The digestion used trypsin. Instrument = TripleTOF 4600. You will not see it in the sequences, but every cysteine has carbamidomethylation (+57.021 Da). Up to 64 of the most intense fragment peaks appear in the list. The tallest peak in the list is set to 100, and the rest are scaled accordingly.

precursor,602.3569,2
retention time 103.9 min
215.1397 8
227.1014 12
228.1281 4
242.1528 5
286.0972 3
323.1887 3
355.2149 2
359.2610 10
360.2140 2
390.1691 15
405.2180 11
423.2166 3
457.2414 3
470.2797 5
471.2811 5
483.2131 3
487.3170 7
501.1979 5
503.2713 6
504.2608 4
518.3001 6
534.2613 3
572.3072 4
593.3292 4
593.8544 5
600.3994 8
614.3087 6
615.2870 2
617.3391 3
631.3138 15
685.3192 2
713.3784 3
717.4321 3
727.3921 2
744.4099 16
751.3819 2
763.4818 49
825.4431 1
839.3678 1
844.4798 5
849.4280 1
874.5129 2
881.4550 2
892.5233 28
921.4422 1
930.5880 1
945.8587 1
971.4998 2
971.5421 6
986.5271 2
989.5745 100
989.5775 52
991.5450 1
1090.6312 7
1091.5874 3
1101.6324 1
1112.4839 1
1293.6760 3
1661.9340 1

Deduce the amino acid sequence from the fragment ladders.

Precursor m/z 602.3569 at 2+ works out to 1202.699 Da neutral mass.

y ions: C-terminus first, starting mass water plus a proton (19.018):
y 359.2610: +340.2432 = a gap (residues unknown)
y 487.3170: +128.0560 = Q
y 600.3994: +113.0824 = L/I
y 763.4818: +163.0824 = Y
y 892.5233: +129.0415 = E
y 989.5745: +97.0512 = P
y 1090.6312: +101.0567 = T
Mass difference, last y ion to MH+: 113.08 = L/I

The steps fix LTPEYLQ[340.2432 Da], where a mass stands for residues that they leave open. L is written for L/I.

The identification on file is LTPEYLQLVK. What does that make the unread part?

- LVK: calculated 340.247, observed 340.2432
Whole peptide: calculated 1202.691 Da, measured 1202.699.

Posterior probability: 99%
What each peak is: 989.5745 = y8, 763.4818 = y6, 892.5233 = y7, 390.1691 = int(PEY), 631.3138 = int(PEYLQ), 405.2180 = int(YLQ), 359.2610 = y3, 215.1397 = b2, 600.3994 = y5, 487.3170 = y4, 1090.6312 = y9, 971.5421 = y8-H2O, 518.3001 = int(YLQL), 242.1528 = int(LQ), 593.8544 = precursor-NH3^2+, 534.2613 = int(EYLQ), 423.2166 = b4-H2O, 874.5129 = y7-H2O